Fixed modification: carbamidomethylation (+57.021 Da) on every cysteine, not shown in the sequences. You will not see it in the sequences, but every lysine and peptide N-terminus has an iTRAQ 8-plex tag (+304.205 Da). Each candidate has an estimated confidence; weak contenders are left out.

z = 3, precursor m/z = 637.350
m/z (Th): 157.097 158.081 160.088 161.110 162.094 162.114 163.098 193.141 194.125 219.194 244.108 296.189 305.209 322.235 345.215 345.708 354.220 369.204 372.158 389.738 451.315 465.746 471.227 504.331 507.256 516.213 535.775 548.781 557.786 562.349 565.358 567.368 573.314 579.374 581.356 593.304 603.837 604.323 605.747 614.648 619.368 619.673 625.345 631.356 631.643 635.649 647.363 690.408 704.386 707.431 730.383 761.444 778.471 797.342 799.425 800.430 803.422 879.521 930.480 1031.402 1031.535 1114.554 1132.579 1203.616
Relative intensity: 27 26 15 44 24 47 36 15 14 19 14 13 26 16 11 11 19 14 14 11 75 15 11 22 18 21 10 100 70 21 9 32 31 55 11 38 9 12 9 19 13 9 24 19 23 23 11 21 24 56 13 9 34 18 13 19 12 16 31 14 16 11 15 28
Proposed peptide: LDNGPETTAQQK (99%)
Share of listed intensity explained: 36%
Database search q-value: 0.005
Species: Phaeodactylum tricornutum
Cleavage: one end was not made by the enzyme
Order not shown by the fragments: L1-N3, P5-E6
Matched peaks: 451.315 (y1), 579.374 (y2), 707.431 (y3), 354.220 (y3++), 778.471 (y4), 389.738 (y4++), 879.521 (y5), 603.837 (y8++), 647.363 (b3), 704.386 (b4), 930.480 (b6), 1031.535 (b7), 1132.579 (b8), 1203.616 (b9), 562.349 (y2-NH3), 690.408 (y3-NH3), 345.708 (y3-NH3++), 761.444 (y4-NH3), 1114.554 (b8-H2O), 619.368 (a3), 631.356 (p-H2O+++), 305.209 (intact tag)

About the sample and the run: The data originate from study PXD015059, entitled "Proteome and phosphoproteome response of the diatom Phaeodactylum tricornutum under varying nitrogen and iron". This sample is of Phaeodactylum tricornutum origin. Recorded for this sample: material: cells. The peptides come from proteins digested with trypsin. Instrument used: LTQ Orbitrap Velos.